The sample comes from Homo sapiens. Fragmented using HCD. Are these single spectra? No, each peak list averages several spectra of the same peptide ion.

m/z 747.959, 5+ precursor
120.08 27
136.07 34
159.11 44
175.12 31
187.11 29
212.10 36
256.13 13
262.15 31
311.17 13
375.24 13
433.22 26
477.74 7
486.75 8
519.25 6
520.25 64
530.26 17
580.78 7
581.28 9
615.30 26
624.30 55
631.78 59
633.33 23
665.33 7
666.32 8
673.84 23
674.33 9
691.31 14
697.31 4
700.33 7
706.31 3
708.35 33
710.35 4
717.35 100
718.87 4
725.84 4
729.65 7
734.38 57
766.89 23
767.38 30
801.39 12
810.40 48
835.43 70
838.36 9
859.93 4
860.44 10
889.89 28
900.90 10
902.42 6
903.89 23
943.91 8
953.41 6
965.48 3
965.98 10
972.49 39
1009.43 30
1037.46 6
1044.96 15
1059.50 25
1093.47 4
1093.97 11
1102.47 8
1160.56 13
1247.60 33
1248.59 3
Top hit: RTLLEGEESRMSGEC(cam)APNVSVSVSTSHTTISGGGSR (confidence 0.90)
Elemental formula: C149H251N49O59S2 | Share of listed intensity explained: 70% | Bonds covered: 17 of 35 | Protein match: Keratin, type II cytoskeletal 1 (KRT1, P04264) | Protein positions: 483-518 | Protein's organism: Homo sapiens
Annotation:
159.11: internal VS-CO
175.12: y1
187.11: internal VS
212.10: internal PN
262.15: y2
311.17: internal PNV
433.22: y5
477.74: y10-H2O(2+)
486.75: y10(2+)
520.25: y6
530.26: y11(2+)
580.78: y12(2+)
581.28: y12(2+)+i
624.30: y13(2+)
633.33: y7
665.33: y14-NH3(2+)
673.84: y14(2+)
674.33: y14(2+)+i
708.35: y15-H2O(2+)
717.35: y15(2+)
734.38: y8
766.89: y16(2+)
767.38: y16(2+)+i
801.39: y17-H2O(2+)
810.40: y17(2+)
835.43: y9
859.93: y18(2+)
943.91: b17-NH3(2+)
965.48: y20(2+)
972.49: y10
1059.50: y11
1093.97: b20-NH3(2+)
1160.56: y12
1247.60: y13
1248.59: y13+i